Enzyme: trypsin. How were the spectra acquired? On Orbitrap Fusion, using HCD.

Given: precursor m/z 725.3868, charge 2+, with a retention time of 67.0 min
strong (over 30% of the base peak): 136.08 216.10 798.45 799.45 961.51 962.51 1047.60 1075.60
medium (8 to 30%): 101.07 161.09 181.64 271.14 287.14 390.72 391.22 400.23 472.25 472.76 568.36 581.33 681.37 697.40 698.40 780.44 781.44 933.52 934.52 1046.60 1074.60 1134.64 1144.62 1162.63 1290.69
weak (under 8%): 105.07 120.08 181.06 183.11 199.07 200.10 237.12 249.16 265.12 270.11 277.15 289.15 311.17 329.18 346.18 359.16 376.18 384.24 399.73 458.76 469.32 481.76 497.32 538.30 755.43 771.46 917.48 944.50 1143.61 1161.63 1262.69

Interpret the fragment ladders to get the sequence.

The precursor at m/z 725.3868 with charge 2+ has a neutral mass of 1448.759 Da.

The y ions, taken from the C-terminus, build up from water plus a proton (19.018):
y2 161.09: +142.07 = possibly A + A
y3 289.15: +128.06 = Q
y4 376.18: +87.03 = S
From the last y ion up to MH+: 1073.59 = an unread stretch

From a start of one proton (1.007), the b ions read from the N-terminal end:
b? 384.24: +383.23 = an unread stretch
b? 497.32: +113.08 = L/I
b? 568.36: +71.04 = A
b? 697.40: +129.04 = E
b? 798.45: +101.05 = T
b? 961.51: +163.06 = Y
b? 1074.60: +113.09 = L/I
b? 1161.63: +87.03 = S
Step from the final b ion to the whole peptide (MH+ - H2O): 270.13 = maybe N + R; order not shown

Reading, N- to C-terminus: <383.23>LAETYLSQ<142.07> (unresolved stretches are given as masses). Mass does not tell L from I, so L stands for either.

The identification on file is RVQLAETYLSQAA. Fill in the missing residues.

383.23 = RVQ (calculated 383.228)
142.07 = AA (calculated 142.074)
Whole peptide: calculated 1448.762 Da, measured 1448.759.

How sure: 0.99
Explained peaks:
101.07: imm Q
136.08: imm Y
161.09: y_2
271.14: y_3-18
287.14: int SQA
289.15: y_3
311.17: int LSQ-18
329.18: int LSQ
359.16: y_4-17
376.18: y_4
384.24: b_3
390.72: b_7-18^2
399.73: b_7^2
469.32: a_4
472.25: b_8-18^2
497.32: b_4
568.36: b_5
697.40: b_6
780.44: b_7-18
798.45: b_7
933.52: a_8
961.51: b_8
1046.60: a_9
1074.60: b_9
1143.61: b_10-18
1161.63: b_10